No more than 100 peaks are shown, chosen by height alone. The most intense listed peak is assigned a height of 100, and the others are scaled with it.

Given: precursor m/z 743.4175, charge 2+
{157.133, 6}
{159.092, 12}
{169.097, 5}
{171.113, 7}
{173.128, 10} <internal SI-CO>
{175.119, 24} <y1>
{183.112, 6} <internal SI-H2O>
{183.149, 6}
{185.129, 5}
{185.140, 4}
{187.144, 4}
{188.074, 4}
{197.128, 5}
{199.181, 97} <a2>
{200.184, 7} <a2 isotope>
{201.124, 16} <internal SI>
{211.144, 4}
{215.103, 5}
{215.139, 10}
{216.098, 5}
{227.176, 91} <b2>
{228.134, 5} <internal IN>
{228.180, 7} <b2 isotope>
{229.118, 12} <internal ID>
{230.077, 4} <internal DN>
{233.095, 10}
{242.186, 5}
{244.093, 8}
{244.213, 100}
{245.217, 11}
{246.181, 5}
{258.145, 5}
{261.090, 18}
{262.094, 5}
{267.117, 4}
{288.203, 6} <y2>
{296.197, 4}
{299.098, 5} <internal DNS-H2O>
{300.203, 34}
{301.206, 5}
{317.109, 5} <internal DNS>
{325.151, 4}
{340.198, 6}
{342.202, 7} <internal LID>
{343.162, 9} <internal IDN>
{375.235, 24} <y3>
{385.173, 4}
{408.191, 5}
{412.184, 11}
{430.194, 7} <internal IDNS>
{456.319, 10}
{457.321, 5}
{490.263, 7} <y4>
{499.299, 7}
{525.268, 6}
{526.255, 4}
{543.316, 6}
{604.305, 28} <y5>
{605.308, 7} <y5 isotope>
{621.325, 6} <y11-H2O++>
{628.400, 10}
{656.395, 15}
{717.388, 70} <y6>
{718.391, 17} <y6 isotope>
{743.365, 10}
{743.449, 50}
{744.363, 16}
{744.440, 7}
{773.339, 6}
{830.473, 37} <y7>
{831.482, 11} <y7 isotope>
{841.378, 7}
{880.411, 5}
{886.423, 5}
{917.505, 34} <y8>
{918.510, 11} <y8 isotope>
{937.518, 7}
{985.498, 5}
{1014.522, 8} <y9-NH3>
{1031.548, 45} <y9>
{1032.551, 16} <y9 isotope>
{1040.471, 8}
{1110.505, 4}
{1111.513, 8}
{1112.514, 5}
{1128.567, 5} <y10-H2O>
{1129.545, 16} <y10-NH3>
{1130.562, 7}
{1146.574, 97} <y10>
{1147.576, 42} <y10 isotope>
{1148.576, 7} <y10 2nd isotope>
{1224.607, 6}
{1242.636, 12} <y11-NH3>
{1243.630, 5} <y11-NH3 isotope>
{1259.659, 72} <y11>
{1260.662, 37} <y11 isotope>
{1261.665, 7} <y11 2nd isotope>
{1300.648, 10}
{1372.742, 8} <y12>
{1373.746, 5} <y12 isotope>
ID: ILIDNSIINDSIR
Probability correct: 99%
Theoretical neutral mass: 1484.8199 Da | Error: +0.4 ppm | Source protein: Uncharacterized protein (EHI_199130, C4LWV8) | Position in protein: 643-655 | Protein's organism: Entamoeba histolytica | Observed mass: 1484.820 Da | Residues the ladder does not order: none

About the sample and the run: Source species: Entamoeba histolytica HM-1:IMSS. The sample: strain: HM-1:IMSS; material: trophozoites; genotype: empty vector (pEhEx-HA mock); treatment: DSP crosslinking; medium: BIS medium; extract: anti-HA co-immunoprecipitation eluate. Proteins were cut into peptides with trypsin. Source instrument: Orbitrap Fusion Lumos.